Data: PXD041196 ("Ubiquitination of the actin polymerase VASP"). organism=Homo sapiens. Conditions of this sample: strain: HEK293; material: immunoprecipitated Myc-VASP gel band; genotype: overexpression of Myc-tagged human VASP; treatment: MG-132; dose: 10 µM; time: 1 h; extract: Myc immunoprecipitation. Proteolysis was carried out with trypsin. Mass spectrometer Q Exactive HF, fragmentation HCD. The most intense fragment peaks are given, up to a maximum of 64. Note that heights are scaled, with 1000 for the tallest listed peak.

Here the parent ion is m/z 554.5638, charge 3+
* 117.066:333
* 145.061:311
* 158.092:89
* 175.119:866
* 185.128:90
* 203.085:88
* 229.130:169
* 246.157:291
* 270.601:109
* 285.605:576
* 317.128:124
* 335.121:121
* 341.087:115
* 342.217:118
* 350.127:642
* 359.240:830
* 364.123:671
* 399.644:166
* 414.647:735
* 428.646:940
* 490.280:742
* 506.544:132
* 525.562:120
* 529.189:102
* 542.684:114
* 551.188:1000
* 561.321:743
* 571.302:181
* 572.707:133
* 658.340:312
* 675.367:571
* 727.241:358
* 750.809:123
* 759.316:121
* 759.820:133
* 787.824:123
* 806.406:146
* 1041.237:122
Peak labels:
117.066: a2+
145.061: b2+
158.092: y1-NH3+
175.119: y1+
185.128: int(LA)
203.085: int(AM)
229.130: y2-NH3+
246.157: y2+
317.128: int(MNA)
342.217: y3-NH3+
359.240: y3+
490.280: y4+
506.544: y14+++
561.321: y5+
658.340: y6-NH3+
675.367: y6+
727.241: b8+
750.809: y14-NH3++
759.316: y14++
759.820: y14++ isotope
787.824: y15++
806.406: y7+
Top hit: SGGGGLMEEMNAMLAR with a calcium ion in place of two protons (+37.947 Da); the site is not settled
Probability correct: 0.90
Protein: Vasodilator-stimulated phosphoprotein (VASP, P50552); Protein positions: 258-273; Organism: Homo sapiens